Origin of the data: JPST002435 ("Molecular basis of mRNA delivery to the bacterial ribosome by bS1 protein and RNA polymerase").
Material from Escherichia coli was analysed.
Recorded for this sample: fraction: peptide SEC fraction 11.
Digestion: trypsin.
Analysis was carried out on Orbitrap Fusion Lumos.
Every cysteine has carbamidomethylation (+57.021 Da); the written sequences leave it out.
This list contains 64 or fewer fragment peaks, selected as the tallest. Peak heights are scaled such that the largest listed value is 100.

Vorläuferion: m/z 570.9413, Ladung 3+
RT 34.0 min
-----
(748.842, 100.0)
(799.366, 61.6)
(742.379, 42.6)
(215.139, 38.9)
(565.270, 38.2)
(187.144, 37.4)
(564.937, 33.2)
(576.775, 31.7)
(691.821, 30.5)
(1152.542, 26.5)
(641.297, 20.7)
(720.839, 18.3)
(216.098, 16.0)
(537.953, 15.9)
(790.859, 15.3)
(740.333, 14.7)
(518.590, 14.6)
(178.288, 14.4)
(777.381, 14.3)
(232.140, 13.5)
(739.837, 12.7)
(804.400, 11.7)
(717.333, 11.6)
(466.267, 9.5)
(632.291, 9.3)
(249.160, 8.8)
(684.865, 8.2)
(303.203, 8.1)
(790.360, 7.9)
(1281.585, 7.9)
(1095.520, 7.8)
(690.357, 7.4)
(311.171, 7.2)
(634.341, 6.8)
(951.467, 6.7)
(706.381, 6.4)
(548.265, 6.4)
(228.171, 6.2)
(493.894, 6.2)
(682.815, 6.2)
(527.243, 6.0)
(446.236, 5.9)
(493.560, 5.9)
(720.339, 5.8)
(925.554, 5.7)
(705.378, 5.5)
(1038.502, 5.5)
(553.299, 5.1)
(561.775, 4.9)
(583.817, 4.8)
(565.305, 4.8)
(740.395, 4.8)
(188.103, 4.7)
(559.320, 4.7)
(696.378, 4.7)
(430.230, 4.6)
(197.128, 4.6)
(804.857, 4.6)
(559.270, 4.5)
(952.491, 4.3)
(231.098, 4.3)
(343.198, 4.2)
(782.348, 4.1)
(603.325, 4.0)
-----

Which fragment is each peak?
- 187.144: a2
- 188.103: internal TN-28
- 197.128: b2-18
- 215.139: b2
- 216.098: internal TN
- 228.171: y2-18
- 231.098: internal TE
- 303.203: y3
- 311.171: b3-18
- 430.230: b4
- 466.267: y4
- 548.265: y10(2+)
- 559.270: b5
- 564.937: precursor-18(3+)
- 565.270: precursor-17(3+)
- 576.775: y11(2+)
- 603.325: y5
- 632.291: y12-18(2+)
- 641.297: y12(2+)
- 682.815: y13-18(2+)
- 690.357: y6
- 691.821: y13(2+)
- 739.837: y14-18(2+)
- 740.333: y14-17(2+)
- 748.842: y14(2+)
- 790.360: y15-18(2+)
- 790.859: y15-17(2+)
- 799.366: y15(2+)
- 804.400: y7
- 951.467: y8
- 1038.502: y9
- 1095.520: y10
- 1152.542: y11
- 1281.585: y12

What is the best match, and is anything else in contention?
ITNTEGGSFNSHYGVK
How sure: 0.99
Other possibilities: n/a

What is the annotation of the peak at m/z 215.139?
m/z 215.139 is assigned as b2, that is, the first 2 residues (IT), charge 1+.